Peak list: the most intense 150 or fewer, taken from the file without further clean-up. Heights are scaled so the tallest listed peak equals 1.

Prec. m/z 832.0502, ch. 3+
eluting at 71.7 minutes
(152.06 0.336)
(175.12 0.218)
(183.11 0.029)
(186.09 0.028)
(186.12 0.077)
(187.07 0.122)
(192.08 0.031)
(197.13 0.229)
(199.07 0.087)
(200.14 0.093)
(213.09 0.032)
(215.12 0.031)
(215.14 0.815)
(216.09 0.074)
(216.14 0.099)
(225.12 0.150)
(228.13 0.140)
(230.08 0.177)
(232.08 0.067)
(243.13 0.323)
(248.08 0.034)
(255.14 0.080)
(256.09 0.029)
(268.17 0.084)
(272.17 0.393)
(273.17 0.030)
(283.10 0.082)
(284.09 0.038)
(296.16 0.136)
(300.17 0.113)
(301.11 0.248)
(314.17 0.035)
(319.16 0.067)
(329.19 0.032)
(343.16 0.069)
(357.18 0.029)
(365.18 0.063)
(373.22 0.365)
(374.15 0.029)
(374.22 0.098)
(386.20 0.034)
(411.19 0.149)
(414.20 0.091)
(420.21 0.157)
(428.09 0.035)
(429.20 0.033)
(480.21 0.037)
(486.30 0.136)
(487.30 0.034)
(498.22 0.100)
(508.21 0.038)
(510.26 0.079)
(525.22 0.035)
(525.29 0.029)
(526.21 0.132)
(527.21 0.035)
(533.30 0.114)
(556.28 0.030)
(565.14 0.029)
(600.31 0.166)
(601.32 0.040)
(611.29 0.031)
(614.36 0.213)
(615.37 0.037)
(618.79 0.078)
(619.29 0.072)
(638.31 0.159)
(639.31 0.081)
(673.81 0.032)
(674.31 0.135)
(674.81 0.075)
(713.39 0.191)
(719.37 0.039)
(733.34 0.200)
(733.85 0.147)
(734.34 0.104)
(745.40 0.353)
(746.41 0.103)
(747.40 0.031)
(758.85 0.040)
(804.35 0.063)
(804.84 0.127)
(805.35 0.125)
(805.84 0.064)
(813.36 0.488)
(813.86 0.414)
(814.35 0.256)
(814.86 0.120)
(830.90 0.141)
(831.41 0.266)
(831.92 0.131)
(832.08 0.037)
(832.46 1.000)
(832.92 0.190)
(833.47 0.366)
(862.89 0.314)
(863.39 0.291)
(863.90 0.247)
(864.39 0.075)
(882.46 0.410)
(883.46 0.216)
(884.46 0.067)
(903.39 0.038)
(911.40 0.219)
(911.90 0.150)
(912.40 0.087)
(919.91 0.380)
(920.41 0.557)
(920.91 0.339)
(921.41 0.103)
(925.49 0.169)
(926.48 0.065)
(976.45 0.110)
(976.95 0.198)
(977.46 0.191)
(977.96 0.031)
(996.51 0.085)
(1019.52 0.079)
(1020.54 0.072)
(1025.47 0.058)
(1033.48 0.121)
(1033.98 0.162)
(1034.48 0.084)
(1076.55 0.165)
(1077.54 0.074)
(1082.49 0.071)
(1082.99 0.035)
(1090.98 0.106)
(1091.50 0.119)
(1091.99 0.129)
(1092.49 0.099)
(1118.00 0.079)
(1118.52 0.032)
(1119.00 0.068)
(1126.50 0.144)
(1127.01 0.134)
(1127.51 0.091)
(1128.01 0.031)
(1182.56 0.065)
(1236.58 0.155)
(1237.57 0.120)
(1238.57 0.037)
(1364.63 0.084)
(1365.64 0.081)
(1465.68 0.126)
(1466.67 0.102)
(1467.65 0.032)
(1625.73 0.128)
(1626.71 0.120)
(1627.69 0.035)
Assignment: ELADNLNVC[Carbamidomethyl]TQC[Carbamidomethyl]GHHMQITPR
P(correct): 99%
Formula: C101H164N34O34S3
Theoretical neutral mass: 2493.1311 Da
Share of listed intensity explained: 65%
Bond coverage: 19 of 20
Protein match: Acetyl-coenzyme A carboxylase carboxyl transferase subunit beta (accD, Q5LLV4)
Organism: Ruegeria pomeroyi
Observed mass: 2493.129 Da
Order not fixed by the main ion series: E1-L2
Ion assignments: 175.12 is y1; 187.07 is int. AD; 200.14 is int. NL-28; 215.14 is a2; 216.14 is a2 isotope; 225.12 is b2-18; 228.13 is int. NL; 230.08 is int. DN; 243.13 is b2; 255.14 is y2-17; 272.17 is y2; 273.17 is y2 isotope; 296.16 is b3-18; 301.11 is int. ADN; 314.17 is b3; 343.16 is int. DNL; 373.22 is y3; 374.15 is int. NVC[Carbamidomethyl]; 411.19 is b4-18; 414.20 is int. LADN; 429.20 is b4; 486.30 is y4; 487.30 is y4 isotope; 510.26 is y8(2+); 526.21 is b5-17; 527.21 is b5-17 isotope; 614.36 is y5; 615.37 is y5 isotope; 618.79 is y10(2+); 619.29 is y10(2+) isotope; 638.31 is b6-18; 673.81 is y11-18(2+); 674.31 is y11-17(2+); 674.81 is y11-17(2+) isotope; 733.34 is y12(2+); 733.85 is y12(2+) isotope; 734.34 is y12(2+) 2nd isotope; 745.40 is y6; 746.41 is y6 isotope; 747.40 is y6 2nd isotope; 804.35 is y13-18(2+); 804.84 is y13-17(2+); 805.35 is y13-17(2+) isotope; 805.84 is y13-17(2+) 2nd isotope; 813.36 is y13(2+); 813.86 is y13(2+) isotope; 862.89 is y14(2+); 863.39 is y14(2+) isotope; 863.90 is y14(2+) 2nd isotope; 864.39 is y14(2+) 3rd isotope; 882.46 is y7; 883.46 is y7 isotope; 884.46 is y7 2nd isotope; 911.40 is y15-17(2+); 911.90 is y15-17(2+) isotope; 912.40 is y15-17(2+) 2nd isotope; 919.91 is y15(2+); 920.41 is y15(2+) isotope; 920.91 is y15(2+) 2nd isotope; 921.41 is y15(2+) 3rd isotope; 976.45 is y16(2+); 976.95 is y16(2+) isotope; 977.46 is y16(2+) 2nd isotope; 977.96 is y16(2+) 3rd isotope; 1019.52 is y8; 1033.48 is y17(2+); 1033.98 is y17(2+) isotope; 1034.48 is y17(2+) 2nd isotope; 1076.55 is y9; 1090.98 is y18(2+); 1118.00 is y19-17(2+); 1126.50 is y19(2+); 1127.01 is y19(2+) isotope; 1127.51 is y19(2+) 2nd isotope; 1128.01 is y19(2+) 3rd isotope; 1236.58 is y10; 1364.63 is y11; 1365.64 is y11 isotope; 1465.68 is y12; 1466.67 is y12 isotope

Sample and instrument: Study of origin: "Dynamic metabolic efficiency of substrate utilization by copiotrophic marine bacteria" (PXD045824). The study's record names Alteromonas macleodii and Ruegeria pomeroyi DSS-3. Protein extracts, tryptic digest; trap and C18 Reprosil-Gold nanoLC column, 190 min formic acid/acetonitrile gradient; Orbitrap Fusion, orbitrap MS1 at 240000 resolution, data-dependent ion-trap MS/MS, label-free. The protease used was trypsin. Instrument = Orbitrap Fusion.